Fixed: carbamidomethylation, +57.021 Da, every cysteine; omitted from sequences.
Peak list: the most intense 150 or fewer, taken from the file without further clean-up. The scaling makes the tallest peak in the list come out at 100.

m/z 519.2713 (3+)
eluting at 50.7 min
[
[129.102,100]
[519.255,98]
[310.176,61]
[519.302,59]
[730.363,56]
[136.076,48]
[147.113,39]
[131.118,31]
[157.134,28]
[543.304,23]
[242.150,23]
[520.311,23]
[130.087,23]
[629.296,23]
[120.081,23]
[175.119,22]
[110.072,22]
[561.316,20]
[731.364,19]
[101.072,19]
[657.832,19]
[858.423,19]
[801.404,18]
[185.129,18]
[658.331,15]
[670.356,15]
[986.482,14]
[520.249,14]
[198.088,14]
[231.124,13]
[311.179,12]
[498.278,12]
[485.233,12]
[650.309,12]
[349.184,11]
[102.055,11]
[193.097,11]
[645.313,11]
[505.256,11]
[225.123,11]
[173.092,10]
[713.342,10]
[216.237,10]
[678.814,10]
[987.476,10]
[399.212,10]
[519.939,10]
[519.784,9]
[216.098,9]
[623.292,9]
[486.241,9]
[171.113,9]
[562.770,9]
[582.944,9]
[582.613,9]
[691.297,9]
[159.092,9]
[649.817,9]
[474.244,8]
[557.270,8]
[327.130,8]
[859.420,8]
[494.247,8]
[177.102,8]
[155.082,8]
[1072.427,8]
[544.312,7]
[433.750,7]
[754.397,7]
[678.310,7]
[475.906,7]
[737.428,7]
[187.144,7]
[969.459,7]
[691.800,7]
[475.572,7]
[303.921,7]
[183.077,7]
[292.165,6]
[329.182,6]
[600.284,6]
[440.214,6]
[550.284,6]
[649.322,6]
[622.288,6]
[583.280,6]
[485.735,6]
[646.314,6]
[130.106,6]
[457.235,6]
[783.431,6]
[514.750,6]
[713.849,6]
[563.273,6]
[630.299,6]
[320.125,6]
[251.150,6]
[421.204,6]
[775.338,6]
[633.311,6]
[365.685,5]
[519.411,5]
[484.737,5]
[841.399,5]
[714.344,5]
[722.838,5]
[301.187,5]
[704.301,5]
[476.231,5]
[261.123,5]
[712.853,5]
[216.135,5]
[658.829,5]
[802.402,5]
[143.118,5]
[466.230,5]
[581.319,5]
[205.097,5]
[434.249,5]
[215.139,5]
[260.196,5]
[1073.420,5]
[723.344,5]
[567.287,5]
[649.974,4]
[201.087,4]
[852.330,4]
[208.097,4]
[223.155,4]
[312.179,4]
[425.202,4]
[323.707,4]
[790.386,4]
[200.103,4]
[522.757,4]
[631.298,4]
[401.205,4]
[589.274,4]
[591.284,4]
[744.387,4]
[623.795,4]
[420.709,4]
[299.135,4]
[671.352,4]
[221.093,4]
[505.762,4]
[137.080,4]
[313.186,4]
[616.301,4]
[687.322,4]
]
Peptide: LQGSALQQPFHSSR, confident
Formula: C67H106N22O21; Error: +1.1 ppm; Intensity explained: 25%; Cleavages seen: 8 of 13; Organism: Mus musculus; Neutral mass: 1554.792 Da; Stretches of unproven order: L1-Q2, G3-A5, F10-H11
Identified fragments: 101.072 -> imm(Q); 110.072 -> imm(H); 120.081 -> imm(F); 175.119 -> y1; 198.088 -> int. GSA-H2O; 216.098 -> int. GSA; 225.123 -> b2-NH3; 242.150 -> b2; 313.186 -> int. ALQ; 329.182 -> int. GSAL; 349.184 -> y3; 365.685 -> y6++; 420.709 -> y7-H2O++; 421.204 -> y7-NH3++; 440.214 -> b5-NH3; 484.737 -> y8-H2O++; 485.233 -> y8-NH3++; 485.735 -> y8-NH3++ M+1; 550.284 -> y9++; 633.311 -> y5; 649.322 -> y12-NH3++; 657.832 -> y12++; 658.331 -> y12++ M+1; 658.829 -> y12++ M+2; 712.853 -> y13-H2O++; 713.342 -> y6-NH3; 714.344 -> y6-NH3 M+1; 730.363 -> y6; 731.364 -> y6 M+1; 841.399 -> y7-NH3; 858.423 -> y7; 859.420 -> y7 M+1; 969.459 -> y8-NH3; 986.482 -> y8; 987.476 -> y8 M+1

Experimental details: organism=Mus musculus. Experimental condition: genotype: wild type; health: healthy. Protein digestion was performed with trypsin. Peptides were fragmented with HCD and the spectra were recorded on Q Exactive HF-X.